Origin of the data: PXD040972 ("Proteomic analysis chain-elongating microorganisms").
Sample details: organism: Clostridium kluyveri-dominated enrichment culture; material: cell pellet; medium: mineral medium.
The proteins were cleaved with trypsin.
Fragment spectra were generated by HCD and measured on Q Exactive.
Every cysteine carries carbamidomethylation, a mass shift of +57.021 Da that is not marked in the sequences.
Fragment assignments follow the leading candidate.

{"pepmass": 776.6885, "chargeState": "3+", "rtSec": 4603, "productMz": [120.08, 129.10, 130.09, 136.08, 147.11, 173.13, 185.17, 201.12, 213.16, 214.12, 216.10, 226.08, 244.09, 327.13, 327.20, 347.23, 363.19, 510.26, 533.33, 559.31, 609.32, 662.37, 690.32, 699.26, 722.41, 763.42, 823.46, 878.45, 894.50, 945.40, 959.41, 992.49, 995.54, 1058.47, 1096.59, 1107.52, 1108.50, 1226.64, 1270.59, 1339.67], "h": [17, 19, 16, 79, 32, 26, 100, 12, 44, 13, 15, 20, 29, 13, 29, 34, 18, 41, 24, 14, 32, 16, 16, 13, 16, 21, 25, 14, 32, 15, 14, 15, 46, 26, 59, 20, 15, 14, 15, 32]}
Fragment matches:
* 120.08 = imm(F)
* 129.10 = y1-18
* 130.09 = y1-17
* 136.08 = imm(Y)
* 147.11 = y1
* 173.13 = a2
* 201.12 = b2
* 347.23 = y3
* 533.33 = y5
* 662.37 = y6
* 763.42 = y7
* 878.45 = y8
* 959.41 = b8
* 992.49 = y9
* 1058.47 = b9
* 1107.52 = y10
* 1270.59 = y11
Peptide candidates:
* ISDEEHTFVYDNDTESVSIK (confidence 0.99)
Theoretical neutral mass: 2327.0441 Da
Share of listed intensity explained: 38%
Backbone bonds with an ion: 11 of 19
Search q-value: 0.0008